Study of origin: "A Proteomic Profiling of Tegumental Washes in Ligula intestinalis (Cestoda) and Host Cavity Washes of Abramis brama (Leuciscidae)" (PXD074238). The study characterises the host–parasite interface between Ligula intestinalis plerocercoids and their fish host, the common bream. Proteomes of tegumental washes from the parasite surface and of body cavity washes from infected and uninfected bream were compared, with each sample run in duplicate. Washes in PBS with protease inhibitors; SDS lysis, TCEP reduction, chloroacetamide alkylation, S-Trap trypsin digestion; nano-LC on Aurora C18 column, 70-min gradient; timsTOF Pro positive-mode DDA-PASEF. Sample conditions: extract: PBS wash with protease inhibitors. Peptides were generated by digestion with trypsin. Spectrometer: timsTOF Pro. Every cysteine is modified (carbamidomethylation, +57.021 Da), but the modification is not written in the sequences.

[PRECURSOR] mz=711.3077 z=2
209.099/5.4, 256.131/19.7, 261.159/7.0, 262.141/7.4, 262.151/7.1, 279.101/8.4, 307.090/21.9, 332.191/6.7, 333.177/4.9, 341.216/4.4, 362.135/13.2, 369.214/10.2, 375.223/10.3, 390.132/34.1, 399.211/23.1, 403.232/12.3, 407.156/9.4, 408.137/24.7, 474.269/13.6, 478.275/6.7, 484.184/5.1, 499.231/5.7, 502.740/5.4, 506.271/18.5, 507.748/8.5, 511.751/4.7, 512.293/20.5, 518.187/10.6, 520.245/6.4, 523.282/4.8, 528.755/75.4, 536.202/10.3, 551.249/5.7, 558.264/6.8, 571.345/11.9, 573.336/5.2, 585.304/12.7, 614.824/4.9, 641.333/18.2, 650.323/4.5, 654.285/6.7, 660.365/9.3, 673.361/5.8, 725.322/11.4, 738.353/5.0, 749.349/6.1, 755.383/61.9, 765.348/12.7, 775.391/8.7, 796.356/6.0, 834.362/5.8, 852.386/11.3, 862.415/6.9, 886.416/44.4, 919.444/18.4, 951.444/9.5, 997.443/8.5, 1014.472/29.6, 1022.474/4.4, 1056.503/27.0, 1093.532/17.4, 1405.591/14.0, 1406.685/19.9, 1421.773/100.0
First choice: (fo)-DYTQMNELHSR
Probability correct: 0.85
Not ruled out: anything else (confidence 0.15)
Mods: formylation on the N-terminus
Elemental formula: C58H88N18O22S
Monoisotopic mass: 1420.6041 Da
Precursor error: -2.3 ppm
Share of listed intensity explained: 37%
Bonds covered: 8 of 10
Precursor neutral mass: 1420.601 Da
Stretches of unproven order: D1-Y2, S10-R11
Peak annotations:
209.099/5.4 <?>, 256.131/19.7 <?>, 261.159/7.0 <?>, 262.141/7.4 <?>, 262.151/7.1 <y2>, 279.101/8.4 <a2>, 307.090/21.9 <b2>, 332.191/6.7 <?>, 333.177/4.9 <?>, 341.216/4.4 <?>, 362.135/13.2 <?>, 369.214/10.2 <?>, 375.223/10.3 <?>, 390.132/34.1 <b3-H2O>, 399.211/23.1 <y3>, 403.232/12.3 <?>, 407.156/9.4 <?>, 408.137/24.7 <b3>, 474.269/13.6 <?>, 478.275/6.7 <?>, 484.184/5.1 <?>, 499.231/5.7 <y8-NH3++>, 502.740/5.4 <?>, 506.271/18.5 <?>, 507.748/8.5 <y8++>, 511.751/4.7 <?>, 512.293/20.5 <y4>, 518.187/10.6 <b4-H2O>, 520.245/6.4 <?>, 523.282/4.8 <?>, 528.755/75.4 <?>, 536.202/10.3 <b4>, 551.249/5.7 <?>, 558.264/6.8 <y9++>, 571.345/11.9 <?>, 573.336/5.2 <?>, 585.304/12.7 <?>, 614.824/4.9 <?>, 641.333/18.2 <y5>, 650.323/4.5 <?>, 654.285/6.7 <?>, 660.365/9.3 <?>, 673.361/5.8 <?>, 725.322/11.4 <?>, 738.353/5.0 <y6-NH3>, 749.349/6.1 <?>, 755.383/61.9 <y6>, 765.348/12.7 <?>, 775.391/8.7 <?>, 796.356/6.0 <?>, 834.362/5.8 <?>, 852.386/11.3 <?>, 862.415/6.9 <?>, 886.416/44.4 <y7>, 919.444/18.4 <?>, 951.444/9.5 <?>, 997.443/8.5 <y8-NH3>, 1014.472/29.6 <y8>, 1022.474/4.4 <?>, 1056.503/27.0 <?>, 1093.532/17.4 <?>, 1405.591/14.0 <?>, 1406.685/19.9 <?>, 1421.773/100.0 <?>